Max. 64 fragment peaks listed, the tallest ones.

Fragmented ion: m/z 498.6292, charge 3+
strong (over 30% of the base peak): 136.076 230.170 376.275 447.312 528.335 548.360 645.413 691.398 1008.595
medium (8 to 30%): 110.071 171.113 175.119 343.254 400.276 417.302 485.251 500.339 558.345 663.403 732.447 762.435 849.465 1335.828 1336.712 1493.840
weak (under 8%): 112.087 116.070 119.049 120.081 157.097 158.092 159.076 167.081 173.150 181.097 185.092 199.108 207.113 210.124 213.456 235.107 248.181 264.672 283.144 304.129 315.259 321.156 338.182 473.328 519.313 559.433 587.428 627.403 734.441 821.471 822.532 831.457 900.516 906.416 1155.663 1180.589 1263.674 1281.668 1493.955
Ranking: {"[+229.1629]-LGQYASPTAK[+229.1629]": "99%"}
Modifications: a TMT 6/10/11-plex tag on the N-terminus and a TMT 6/10/11-plex tag on K10
Error: +0.2 ppm
Intensity explained: 71%
Peak assignments: Y immonium 136.076 | int SP-CO 157.097 | int AS 159.076 | int SP-H2O 167.081 | int PT-CO 171.113 | int PT-H2O 181.097 | int SP 185.092 | int PT 199.108 | int YA-CO 207.113 | cleaved tag 230.170 | int YA 235.107 | a1 315.259 | b1 343.254 | y1 376.275 | b2 400.276 | y2 447.312 | a3 500.339 | b3 528.335 | y3 548.360 | y4-H2O 627.403 | y4 645.413 | a4 663.403 | b4 691.398 | y5 732.447 | a5 734.441 | b5 762.435 | a6 821.471 | b6-H2O 831.457 | b6 849.465

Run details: Organism(s): Homo sapiens. Sample details: material: esophageal biopsy; multiplexed: Barrett's esophagus, paired adjacent normal and non-Barrett's control biopsies. Proteolysis was carried out with trypsin. The spectra were recorded on Q Exactive HF-X. Peaks come from MaxQuant's processed lists, in which most multiply charged fragments are given as 1+.